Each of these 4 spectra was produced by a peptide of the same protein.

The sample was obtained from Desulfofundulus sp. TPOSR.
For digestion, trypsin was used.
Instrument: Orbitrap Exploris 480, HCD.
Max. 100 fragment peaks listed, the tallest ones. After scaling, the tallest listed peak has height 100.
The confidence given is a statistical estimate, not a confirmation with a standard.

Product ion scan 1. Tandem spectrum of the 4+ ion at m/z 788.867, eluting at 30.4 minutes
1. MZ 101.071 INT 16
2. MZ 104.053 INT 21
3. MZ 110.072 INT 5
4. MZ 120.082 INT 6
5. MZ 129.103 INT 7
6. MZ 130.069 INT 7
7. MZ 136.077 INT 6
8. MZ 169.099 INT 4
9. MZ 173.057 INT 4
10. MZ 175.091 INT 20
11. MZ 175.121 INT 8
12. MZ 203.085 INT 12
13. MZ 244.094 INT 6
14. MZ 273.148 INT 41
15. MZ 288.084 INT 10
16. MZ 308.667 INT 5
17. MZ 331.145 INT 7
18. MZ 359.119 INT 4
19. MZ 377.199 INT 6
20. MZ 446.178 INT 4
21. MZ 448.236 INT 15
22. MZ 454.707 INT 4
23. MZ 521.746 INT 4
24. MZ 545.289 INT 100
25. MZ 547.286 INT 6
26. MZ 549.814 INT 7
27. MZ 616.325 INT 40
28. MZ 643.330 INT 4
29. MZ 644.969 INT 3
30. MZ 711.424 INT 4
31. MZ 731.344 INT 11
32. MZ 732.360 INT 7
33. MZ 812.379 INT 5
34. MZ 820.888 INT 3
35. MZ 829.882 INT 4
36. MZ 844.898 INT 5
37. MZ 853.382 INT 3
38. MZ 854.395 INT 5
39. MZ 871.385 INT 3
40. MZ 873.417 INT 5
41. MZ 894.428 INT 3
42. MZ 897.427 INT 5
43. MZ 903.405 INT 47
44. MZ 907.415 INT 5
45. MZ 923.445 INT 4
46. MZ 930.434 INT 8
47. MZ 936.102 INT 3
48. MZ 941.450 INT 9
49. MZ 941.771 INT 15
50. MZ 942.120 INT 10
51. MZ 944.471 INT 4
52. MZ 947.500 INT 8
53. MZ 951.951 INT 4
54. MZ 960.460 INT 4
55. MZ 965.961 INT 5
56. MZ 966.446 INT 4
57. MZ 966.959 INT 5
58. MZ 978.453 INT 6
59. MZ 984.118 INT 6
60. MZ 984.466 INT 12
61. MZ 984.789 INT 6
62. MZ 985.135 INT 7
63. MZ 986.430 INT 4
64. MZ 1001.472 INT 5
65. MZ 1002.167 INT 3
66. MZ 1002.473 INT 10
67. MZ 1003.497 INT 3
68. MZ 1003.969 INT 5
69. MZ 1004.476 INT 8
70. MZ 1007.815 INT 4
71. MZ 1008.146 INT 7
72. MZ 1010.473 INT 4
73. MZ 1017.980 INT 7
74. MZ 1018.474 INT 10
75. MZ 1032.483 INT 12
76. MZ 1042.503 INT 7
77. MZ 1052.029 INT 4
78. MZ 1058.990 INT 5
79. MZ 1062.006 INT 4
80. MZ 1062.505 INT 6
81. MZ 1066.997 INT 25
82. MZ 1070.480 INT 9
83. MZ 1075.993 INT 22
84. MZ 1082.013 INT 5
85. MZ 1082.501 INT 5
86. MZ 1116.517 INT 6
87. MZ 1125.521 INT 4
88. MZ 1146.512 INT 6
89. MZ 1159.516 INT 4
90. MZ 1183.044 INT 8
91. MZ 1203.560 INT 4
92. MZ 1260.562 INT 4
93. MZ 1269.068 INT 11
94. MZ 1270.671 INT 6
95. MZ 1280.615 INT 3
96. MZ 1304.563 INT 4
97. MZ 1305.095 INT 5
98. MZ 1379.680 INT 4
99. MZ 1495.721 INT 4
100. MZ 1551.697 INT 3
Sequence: MAQDFASRYPLVDGHGNFGSVDGDAPAAMR (confident)
Marked peaks:
| m/z | ion |
|---|---|
| 175.121 | y1 |
| 377.199 | y3 |
| 448.236 | y4 |
| 545.289 | y5 |
| 273.148 | y5++ |
| 616.325 | y6 |
| 308.667 | y6++ |
| 731.344 | y7 |
| 903.405 | y9 |
| 1002.473 | y10 |
| 1146.512 | y12 |
| 829.882 | y17++ |
| 941.450 | y27+++ |
| 984.118 | y28+++ |
| 1007.815 | y29+++ |
| 203.085 | b2 |
| 331.145 | b3 |
| 446.178 | b4 |
| 907.415 | b8 |
| 1070.480 | b9 |
| 1280.615 | b11 |
| 1379.680 | b12 |
| 844.898 | b15++ |
| 873.417 | b16++ |
| 930.434 | b17++ |
| 1003.969 | b18++ |
| 1032.483 | b19++ |
| 1075.993 | b20++ |
| 1125.521 | b21++ |
| 1183.044 | b22++ |
| 1269.068 | b24++ |
| 984.466 | y10-H2O |
| 1066.997 | b20-H2O++ |
| 1116.517 | b21-H2O++ |
| 1260.562 | b24-NH3++ |
| 175.091 | a2 |
| 169.099 | internal AP |
| 173.057 | internal DG |
| 244.094 | internal QD |
| 288.084 | internal DGD |
| 359.119 | internal DGDA |
| 101.071 | immonium Q |
| 104.053 | immonium M |
| 110.072 | immonium H |
| 120.082 | immonium F |
| 136.077 | immonium Y |
| 1004.476 | b18++ 13C |
| 1008.146 | y29+++ 13C |

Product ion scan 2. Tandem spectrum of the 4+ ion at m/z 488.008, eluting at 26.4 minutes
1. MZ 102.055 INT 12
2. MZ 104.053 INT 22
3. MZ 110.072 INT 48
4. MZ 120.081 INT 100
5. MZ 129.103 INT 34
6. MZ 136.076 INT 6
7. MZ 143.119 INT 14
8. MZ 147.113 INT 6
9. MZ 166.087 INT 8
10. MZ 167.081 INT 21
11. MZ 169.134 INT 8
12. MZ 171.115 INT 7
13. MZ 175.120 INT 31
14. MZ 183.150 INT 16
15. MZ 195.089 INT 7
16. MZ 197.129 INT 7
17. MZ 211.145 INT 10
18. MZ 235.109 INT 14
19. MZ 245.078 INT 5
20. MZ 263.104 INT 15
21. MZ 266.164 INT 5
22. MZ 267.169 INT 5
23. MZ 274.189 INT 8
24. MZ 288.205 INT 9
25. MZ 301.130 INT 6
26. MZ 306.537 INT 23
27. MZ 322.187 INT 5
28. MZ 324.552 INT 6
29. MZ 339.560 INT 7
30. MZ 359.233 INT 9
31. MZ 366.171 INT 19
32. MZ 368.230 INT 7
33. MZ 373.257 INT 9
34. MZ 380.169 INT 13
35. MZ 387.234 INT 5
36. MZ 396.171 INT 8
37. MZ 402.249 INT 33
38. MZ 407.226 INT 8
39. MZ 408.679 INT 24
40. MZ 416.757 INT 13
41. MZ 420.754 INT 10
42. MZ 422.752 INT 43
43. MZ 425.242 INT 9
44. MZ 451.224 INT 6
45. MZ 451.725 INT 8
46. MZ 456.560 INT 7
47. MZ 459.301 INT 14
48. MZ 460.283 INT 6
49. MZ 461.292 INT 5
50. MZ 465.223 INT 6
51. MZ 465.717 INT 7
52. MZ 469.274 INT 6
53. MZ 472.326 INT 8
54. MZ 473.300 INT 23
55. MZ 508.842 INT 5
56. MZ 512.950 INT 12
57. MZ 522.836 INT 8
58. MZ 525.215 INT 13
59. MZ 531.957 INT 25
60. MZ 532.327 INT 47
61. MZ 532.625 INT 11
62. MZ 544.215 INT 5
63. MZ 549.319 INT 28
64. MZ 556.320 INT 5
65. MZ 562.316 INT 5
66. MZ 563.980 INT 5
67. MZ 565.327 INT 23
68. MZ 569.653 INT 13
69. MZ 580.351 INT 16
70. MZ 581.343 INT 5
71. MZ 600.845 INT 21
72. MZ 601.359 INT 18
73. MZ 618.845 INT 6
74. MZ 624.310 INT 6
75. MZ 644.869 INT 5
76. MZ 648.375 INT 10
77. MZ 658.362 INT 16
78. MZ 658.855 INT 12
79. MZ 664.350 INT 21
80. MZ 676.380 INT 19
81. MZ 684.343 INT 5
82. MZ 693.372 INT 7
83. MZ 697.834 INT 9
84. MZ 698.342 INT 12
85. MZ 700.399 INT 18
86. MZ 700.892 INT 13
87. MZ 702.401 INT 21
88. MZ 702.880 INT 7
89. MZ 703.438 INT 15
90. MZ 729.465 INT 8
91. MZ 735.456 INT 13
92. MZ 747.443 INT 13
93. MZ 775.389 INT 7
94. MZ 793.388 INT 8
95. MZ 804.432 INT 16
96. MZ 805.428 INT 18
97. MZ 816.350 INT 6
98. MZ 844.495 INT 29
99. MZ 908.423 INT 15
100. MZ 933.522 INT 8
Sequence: (pyro)-QMLGHYLEHQKEVVVR (confident)
Marked peaks:
| m/z | ion |
|---|---|
| 175.120 | y1 |
| 274.189 | y2 |
| 373.257 | y3 |
| 472.326 | y4 |
| 729.465 | y6 |
| 562.316 | y9++ |
| 700.399 | y11++ |
| 512.950 | y12+++ |
| 531.957 | y13+++ |
| 569.653 | y14+++ |
| 420.754 | y7-NH3++ |
| 102.055 | immonium E |
| 104.053 | immonium M |
| 110.072 | immonium H |
| 136.076 | immonium Y |
Apparently also in the isolation window: HKVEKLPIVDEDFNLR [z=4] - b2 266.164, y2 288.205, y3 402.249, y4 549.319, b6 735.456, y6 793.388

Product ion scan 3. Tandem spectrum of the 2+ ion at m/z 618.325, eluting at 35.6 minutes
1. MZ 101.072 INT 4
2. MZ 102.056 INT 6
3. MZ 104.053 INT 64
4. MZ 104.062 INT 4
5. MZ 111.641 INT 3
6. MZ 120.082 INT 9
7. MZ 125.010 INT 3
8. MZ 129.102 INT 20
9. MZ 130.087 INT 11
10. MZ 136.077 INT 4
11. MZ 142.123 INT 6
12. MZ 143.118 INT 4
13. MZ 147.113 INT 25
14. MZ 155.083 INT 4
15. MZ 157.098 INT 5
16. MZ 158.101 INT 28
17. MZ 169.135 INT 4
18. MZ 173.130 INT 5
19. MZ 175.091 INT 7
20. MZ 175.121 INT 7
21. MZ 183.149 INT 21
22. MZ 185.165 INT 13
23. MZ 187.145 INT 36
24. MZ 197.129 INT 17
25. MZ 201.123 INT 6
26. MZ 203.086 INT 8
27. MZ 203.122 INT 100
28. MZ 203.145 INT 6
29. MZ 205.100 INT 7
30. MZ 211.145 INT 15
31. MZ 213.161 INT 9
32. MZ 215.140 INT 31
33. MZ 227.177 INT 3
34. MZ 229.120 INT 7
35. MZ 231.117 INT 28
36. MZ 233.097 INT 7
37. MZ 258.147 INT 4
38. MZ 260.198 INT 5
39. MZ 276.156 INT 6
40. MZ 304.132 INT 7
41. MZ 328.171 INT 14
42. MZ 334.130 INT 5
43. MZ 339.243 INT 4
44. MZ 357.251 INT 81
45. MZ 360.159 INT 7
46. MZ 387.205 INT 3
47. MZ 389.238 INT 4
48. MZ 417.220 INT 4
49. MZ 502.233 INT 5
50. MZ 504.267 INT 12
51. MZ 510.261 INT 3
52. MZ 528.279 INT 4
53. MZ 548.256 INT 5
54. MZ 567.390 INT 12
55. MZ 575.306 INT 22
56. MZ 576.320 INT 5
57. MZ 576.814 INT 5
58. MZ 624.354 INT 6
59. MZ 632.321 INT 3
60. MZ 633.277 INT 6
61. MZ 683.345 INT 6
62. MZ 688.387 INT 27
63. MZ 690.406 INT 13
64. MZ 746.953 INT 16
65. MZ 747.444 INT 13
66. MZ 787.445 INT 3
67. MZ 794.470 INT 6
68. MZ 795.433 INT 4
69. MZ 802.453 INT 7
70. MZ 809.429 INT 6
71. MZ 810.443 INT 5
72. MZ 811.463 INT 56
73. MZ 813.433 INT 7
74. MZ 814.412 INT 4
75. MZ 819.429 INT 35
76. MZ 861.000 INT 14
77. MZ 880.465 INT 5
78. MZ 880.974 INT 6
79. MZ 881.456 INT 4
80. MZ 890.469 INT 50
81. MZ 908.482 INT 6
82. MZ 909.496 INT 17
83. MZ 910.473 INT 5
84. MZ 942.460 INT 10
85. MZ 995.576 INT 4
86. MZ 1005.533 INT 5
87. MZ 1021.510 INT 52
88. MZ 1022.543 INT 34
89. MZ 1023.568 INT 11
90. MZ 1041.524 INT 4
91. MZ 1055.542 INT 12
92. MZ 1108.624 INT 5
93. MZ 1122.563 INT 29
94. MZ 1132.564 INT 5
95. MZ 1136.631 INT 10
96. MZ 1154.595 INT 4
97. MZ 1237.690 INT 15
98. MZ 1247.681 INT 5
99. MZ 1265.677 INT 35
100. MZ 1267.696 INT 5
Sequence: ITMAMLADIEK (confident)
Marked peaks:
| m/z | ion |
|---|---|
| 147.113 | y1 |
| 276.156 | y2 |
| 389.238 | y3 |
| 504.267 | y4 |
| 575.306 | y5 |
| 688.387 | y6 |
| 819.429 | y7 |
| 890.469 | y8 |
| 1021.510 | y9 |
| 1122.563 | y10 |
| 215.140 | b2 |
| 417.220 | b4 |
| 548.256 | b5 |
| 129.102 | y1-H2O |
| 130.087 | y1-NH3 |
| 258.147 | y2-H2O |
| 197.129 | b2-H2O |
| 328.171 | b3-H2O |
| 187.145 | a2 |
| 304.132 | internal TMA |
| 387.205 | internal AMLA |
| 102.056 | immonium E |
| 104.053 | immonium M |
Apparently also in the isolation window: MVELLDRGEELPIPIK [z=3] - b2 231.117, y2 260.198, y3 357.251, b3 360.159, y5 567.390, y9 995.576

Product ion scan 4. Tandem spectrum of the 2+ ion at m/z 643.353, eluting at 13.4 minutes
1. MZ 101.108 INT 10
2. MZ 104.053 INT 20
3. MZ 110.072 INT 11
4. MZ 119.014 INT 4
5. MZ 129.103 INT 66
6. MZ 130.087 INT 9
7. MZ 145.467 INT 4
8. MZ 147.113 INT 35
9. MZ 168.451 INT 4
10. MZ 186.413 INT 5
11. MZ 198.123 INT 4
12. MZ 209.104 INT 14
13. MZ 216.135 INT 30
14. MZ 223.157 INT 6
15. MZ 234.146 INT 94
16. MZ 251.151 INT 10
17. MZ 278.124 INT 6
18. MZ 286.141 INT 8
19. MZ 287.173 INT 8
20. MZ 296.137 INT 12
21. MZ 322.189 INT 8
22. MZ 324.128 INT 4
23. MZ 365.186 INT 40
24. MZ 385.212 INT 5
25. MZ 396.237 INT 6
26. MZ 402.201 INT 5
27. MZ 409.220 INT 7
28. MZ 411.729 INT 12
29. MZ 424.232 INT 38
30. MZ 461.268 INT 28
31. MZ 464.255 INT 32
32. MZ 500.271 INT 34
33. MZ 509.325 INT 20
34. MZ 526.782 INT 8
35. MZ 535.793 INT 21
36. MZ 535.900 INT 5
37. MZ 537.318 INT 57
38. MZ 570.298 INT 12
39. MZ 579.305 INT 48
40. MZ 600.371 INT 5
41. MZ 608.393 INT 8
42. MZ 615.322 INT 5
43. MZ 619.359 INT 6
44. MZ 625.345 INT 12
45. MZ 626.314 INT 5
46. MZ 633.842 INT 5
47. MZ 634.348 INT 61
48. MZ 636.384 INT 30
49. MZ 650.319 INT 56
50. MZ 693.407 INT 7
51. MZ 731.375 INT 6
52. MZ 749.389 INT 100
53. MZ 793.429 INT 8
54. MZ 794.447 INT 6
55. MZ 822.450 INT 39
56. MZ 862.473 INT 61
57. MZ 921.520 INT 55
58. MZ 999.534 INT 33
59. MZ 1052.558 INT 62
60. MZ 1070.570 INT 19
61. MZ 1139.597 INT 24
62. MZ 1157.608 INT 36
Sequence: KSAHIVGEVMSK (confident)
Marked peaks:
| m/z | ion |
|---|---|
| 147.113 | y1 |
| 234.146 | y2 |
| 365.186 | y3 |
| 464.255 | y4 |
| 650.319 | y6 |
| 749.389 | y7 |
| 862.473 | y8 |
| 999.534 | y9 |
| 500.271 | y9++ |
| 1070.570 | y10 |
| 535.793 | y10++ |
| 1157.608 | y11 |
| 579.305 | y11++ |
| 216.135 | b2 |
| 287.173 | b3 |
| 424.232 | b4 |
| 537.318 | b5 |
| 636.384 | b6 |
| 693.407 | b7 |
| 822.450 | b8 |
| 411.729 | b8++ |
| 921.520 | b9 |
| 461.268 | b9++ |
| 1052.558 | b10 |
| 526.782 | b10++ |
| 1139.597 | b11 |
| 570.298 | b11++ |
| 129.103 | y1-H2O |
| 130.087 | y1-NH3 |
| 731.375 | y7-H2O |
| 198.123 | b2-H2O |
| 619.359 | b6-NH3 |
| 101.108 | a1 |
| 396.237 | a4 |
| 509.325 | a5 |
| 608.393 | a6 |
| 634.348 | prec-H2O++ |
| 209.104 | internal AH |
| 223.157 | internal HI-CO |
| 251.151 | internal HI |
| 278.124 | internal SAH-H2O |
| 286.141 | internal VGE |
| 296.137 | internal SAH |
| 322.189 | internal AHI |
| 385.212 | internal VGEV |
| 409.220 | internal SAHI |
| 104.053 | immonium M |
| 110.072 | immonium H |

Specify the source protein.
DNA gyrase subunit A (gyrA, A0A1M6D0Y0, Desulfofundulus thermosubterraneus).

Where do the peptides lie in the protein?
KSAHIVGEVMSK (66-77), MAQDFASRYPLVDGHGNFGSVDGDAPAAMR (93-122), ITMAMLADIEK (131-141), QMLGHYLEHQKEVVVR (349-364).

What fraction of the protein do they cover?
69 of 809 residues, which is 9%.